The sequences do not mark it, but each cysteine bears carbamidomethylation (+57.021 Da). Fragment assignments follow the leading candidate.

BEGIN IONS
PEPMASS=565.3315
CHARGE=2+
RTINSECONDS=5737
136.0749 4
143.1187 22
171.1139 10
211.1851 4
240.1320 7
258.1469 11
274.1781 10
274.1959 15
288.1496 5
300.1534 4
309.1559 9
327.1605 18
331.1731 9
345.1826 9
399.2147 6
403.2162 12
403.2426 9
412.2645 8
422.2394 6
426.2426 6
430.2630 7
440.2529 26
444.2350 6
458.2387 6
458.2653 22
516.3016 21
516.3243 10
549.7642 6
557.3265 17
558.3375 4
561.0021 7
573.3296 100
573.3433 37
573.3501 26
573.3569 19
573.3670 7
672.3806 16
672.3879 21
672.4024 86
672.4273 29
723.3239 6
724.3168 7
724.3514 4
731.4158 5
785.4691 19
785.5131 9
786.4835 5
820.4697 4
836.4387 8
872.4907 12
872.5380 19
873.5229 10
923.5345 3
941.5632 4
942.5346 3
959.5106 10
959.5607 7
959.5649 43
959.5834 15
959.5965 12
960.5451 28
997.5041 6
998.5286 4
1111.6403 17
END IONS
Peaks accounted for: {"143.1187": "a2", "171.1139": "b2", "240.1320": "b3-H2O", "258.1469": "b3", "327.1605": "b4-H2O", "345.1826": "b4", "440.2529": "b5-H2O", "458.2653": "b5", "516.3243": "y4", "557.3265": "b6", "573.3296": "y5", "672.4024": "y6", "872.5380": "y8", "941.5632": "y9-H2O", "942.5346": "y9-NH3", "959.5607": "y9"}
Peptide candidates:
  GISSLVGLEVR (confidence 99%)
Mods: none
Mass error: -1.6 ppm
Matched intensity: 41%
Backbone bonds with an ion: 6 of 10
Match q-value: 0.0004
From protein: Aspartate aminotransferase (D915_008000, A0A4E0RKR3)
Position in protein: 139-149
Taxon: Fasciola hepatica
Neutral mass: 1128.648 Da
Order not fixed by the main ion series: G1-I2, L8-R11

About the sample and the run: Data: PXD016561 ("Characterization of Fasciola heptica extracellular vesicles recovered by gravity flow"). The biological source of the sample is Fasciola hepatica. Sample details: material: extracellular vesicles from excretory-secretory products; time: adult stage, 5 h culture; extract: gravity flow dialysis isolation. Proteolysis was carried out with trypsin.